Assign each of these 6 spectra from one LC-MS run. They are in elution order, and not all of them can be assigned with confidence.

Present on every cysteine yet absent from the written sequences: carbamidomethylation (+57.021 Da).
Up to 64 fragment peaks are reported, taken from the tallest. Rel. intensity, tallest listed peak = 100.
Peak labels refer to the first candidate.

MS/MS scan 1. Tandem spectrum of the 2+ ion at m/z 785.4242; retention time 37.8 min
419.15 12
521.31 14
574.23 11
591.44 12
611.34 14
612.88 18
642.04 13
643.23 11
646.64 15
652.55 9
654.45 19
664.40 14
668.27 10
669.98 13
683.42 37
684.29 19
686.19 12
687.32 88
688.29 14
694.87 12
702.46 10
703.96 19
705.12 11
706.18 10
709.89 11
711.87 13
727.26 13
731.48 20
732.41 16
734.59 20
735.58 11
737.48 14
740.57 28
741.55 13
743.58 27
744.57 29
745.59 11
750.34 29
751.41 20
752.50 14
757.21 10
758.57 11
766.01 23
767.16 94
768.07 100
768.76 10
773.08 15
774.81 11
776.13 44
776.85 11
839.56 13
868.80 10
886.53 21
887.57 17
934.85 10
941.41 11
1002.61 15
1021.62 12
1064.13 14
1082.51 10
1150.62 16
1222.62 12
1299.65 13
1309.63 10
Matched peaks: {"y5": 419.15, "y9": 886.53, "y13": 1299.65, "b6": 683.42, "b9": 1021.62, "b10": 1150.62, "precursor-18^2": 776.13, "b6 isotope": 684.29}
Proposed peptide: LRGELNPLQEASGGK isolated at M+1 (near certain, 99%)
Calculated mass: 1567.8318 Da; Intensity explained: 14%; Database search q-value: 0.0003; Observed mass: 1568.834 Da (M+1 peak)

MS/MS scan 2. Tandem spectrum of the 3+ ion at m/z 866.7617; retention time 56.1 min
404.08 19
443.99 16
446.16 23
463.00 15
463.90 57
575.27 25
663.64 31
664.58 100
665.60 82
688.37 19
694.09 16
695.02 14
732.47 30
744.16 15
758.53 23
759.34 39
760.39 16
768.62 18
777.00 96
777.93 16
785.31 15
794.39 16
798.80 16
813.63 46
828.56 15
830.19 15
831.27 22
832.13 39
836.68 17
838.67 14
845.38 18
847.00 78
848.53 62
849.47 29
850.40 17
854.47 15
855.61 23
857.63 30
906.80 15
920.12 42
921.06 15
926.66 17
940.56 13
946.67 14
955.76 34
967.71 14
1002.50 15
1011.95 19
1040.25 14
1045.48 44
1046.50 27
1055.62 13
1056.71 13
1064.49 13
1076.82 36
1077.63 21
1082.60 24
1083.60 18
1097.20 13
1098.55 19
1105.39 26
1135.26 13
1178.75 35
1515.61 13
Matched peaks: {"y4": 446.16, "y5": 575.27, "y6": 688.37, "y7": 759.34, "y10": 1082.60, "y12^2": 663.64, "y14^2": 777.00, "b8": 845.38, "b10": 1045.48, "b13^2": 694.09, "b14": 1515.61, "b14^2": 758.53, "b17^2": 920.12, "b18^2": 955.76, "b19^2": 1011.95, "b20^2": 1076.82, "b18-18^2": 946.67, "y8-18 or b16-18^2": 854.47, "y7 isotope": 760.39, "b10 isotope": 1046.50, "y10 isotope": 1083.60}
Proposed peptide: YPTGTHTSTVPEDEPLLALEGNQK isolated at M+1 (near certain, 99%)
Calculated mass: 2596.2657 Da; Intensity explained: 35%; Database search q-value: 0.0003; Observed mass: 2597.263 Da (M+1 peak)

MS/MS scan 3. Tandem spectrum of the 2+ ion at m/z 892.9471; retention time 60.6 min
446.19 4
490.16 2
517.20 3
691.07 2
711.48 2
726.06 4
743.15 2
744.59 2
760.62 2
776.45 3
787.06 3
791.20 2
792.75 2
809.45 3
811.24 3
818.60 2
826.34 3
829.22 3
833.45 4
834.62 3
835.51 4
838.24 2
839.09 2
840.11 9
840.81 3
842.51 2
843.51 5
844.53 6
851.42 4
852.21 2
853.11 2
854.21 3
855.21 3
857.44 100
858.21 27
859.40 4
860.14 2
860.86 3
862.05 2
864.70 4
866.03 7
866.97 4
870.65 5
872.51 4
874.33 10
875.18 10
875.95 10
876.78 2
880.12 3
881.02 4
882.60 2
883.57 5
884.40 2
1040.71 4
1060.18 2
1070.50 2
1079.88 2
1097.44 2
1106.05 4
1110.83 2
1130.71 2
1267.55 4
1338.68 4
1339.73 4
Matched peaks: {"y4": 446.19, "y5": 517.20, "y9": 843.51, "b11": 1097.44, "b13": 1267.55, "b14": 1338.68, "y9-17": 826.34, "b14 isotope": 1339.73}
Proposed peptide: GYAFLSSSQVGGLAPDSK isolated at M+1 (toss-up, 50%); something unlisted (toss-up, 50%)
Observed mass: 1783.880 Da (M+1 peak)

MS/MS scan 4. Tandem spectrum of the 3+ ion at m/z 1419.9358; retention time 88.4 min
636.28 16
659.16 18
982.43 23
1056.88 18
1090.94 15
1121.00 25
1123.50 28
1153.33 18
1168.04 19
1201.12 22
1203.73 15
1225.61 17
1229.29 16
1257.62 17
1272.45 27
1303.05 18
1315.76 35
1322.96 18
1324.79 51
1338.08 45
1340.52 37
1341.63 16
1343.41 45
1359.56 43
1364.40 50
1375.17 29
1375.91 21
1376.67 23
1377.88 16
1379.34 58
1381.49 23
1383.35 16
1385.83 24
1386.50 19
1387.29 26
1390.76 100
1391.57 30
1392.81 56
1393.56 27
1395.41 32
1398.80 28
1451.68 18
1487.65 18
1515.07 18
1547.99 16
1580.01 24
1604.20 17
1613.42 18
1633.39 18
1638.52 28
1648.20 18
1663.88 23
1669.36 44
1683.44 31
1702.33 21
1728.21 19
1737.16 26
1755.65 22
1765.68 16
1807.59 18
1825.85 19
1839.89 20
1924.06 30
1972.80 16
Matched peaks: {"y6": 636.28, "y9": 982.43, "y11": 1225.61, "y14": 1613.42, "y23^2": 1315.76, "y29^2": 1669.36, "b12": 1398.80, "b21^2": 1229.29, "b22^2": 1257.62, "b27^2": 1580.01}
Proposed peptide: EGVMEFLLMNHPLDCPICDQGGECDLQDQSMAFGADR isolated at M+2 (toss-up, 45%); EGVMEFLLMN(deam)HPLDCPICDQGGECDLQDQSMAFGADR isolated at M+1 (long shot, 15%); something unlisted (toss-up, 40%)
Observed mass: 4256.786 Da (M+2 peak)

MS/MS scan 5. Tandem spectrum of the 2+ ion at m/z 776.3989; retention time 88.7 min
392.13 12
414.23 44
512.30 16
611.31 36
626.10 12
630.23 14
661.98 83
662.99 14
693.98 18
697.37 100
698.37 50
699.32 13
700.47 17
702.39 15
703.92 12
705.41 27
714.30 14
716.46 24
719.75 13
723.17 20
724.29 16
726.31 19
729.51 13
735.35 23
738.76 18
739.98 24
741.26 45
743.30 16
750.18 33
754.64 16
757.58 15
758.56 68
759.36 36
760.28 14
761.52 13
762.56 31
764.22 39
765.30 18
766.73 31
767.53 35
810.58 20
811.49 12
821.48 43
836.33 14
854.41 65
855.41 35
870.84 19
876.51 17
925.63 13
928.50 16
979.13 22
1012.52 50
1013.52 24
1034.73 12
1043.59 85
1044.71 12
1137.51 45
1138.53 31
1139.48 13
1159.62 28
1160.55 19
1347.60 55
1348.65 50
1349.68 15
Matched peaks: {"y4": 414.23, "y6": 697.37, "y7": 810.58, "y8": 925.63, "y9": 1012.52, "y10": 1159.62, "y11^2": 661.98, "b3": 392.13, "b6": 741.26, "b7": 854.41, "b9": 1137.51, "b11": 1347.60, "b7-18": 836.33, "precursor-18^2": 766.73, "y6 isotope": 698.37, "y7 isotope": 811.49, "b7 isotope": 855.41, "y9 isotope": 1013.52, "b9 isotope": 1138.53, "y10 isotope": 1160.55, "b11 isotope": 1348.65}
Proposed peptide: DIYFSDLPWPIGK isolated at M+1 (near certain, 99%)
Calculated mass: 1549.7817 Da; Intensity explained: 46%; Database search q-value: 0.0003; Observed mass: 1550.783 Da (M+1 peak)

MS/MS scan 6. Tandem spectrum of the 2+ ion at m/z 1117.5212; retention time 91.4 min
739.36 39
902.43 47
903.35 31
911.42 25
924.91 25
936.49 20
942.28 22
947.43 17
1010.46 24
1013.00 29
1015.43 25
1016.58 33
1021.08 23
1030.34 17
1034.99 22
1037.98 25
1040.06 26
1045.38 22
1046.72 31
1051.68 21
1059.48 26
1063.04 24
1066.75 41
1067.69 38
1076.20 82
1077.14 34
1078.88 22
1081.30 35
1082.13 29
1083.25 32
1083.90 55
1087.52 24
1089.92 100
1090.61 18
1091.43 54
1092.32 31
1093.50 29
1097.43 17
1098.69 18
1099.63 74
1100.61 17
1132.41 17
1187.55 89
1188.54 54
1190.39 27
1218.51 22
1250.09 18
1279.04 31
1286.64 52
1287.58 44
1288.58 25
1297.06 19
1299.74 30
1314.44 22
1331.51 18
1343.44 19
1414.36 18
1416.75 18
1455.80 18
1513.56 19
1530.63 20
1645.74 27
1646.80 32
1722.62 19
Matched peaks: {"y7": 739.36, "y8": 902.43, "y9": 1015.43, "y11": 1187.55, "y12": 1286.64, "y14": 1530.63, "y15": 1645.74, "b9": 947.43, "b12": 1218.51, "b13": 1331.51, "y8 isotope": 903.35, "y11 isotope": 1188.54, "y12 isotope": 1287.58, "y15 isotope": 1646.80}
Proposed peptide: GDNSTIDMLVGDIYGGLDYSK isolated at M+1 (very likely, 90%)
Calculated mass: 2232.0256 Da; Intensity explained: 26%; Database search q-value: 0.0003; Observed mass: 2233.028 Da (M+1 peak)

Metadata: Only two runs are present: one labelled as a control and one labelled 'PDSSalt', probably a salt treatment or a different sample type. Protein cleavage by trypsin. Note that fragmentation was by CID. Low-resolution MS/MS; allow 0.5 m/z on fragment masses.